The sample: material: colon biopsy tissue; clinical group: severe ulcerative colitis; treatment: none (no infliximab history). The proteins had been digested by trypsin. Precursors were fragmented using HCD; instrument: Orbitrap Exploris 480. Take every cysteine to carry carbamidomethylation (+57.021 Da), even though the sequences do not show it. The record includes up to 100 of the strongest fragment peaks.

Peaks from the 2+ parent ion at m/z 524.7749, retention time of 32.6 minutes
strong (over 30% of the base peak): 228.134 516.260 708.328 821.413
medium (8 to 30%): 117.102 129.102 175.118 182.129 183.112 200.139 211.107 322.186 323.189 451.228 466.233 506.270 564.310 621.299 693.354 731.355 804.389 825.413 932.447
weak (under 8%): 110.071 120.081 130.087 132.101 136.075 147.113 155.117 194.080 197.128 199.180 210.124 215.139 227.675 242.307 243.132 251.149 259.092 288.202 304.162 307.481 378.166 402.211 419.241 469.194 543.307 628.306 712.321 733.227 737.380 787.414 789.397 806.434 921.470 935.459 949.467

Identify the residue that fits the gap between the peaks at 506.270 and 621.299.
Taking the difference yields 115.029, in agreement with aspartate (D), residue mass 115.027.

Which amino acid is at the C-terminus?
R (arginine).

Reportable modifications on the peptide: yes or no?
None.

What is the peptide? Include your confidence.
VQISDSPFR, 99%

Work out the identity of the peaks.
120.081 (F immonium), 175.118 (y_1+), 200.139 (a_2+), 210.124 (b_2-H2O+), 211.107 (b_2-NH3+), 228.134 (b_2+), 322.186 (y_2+), 402.211 (y_3-NH3+), 419.241 (y_3+), 466.233 (y_8-H2O++), 506.270 (y_4+), 516.260 (prec-NH3++), 621.299 (y_5+), 708.328 (y_6+), 804.389 (y_7-NH3+), 821.413 (y_7+), 932.447 (y_8-NH3+), 949.467 (y_8+)

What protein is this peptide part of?
Inorganic pyrophosphatase 2, mitochondrial (PPA2, Q9H2U2), residues 293 to 301.

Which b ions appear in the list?
b2.

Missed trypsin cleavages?
Zero missed sites.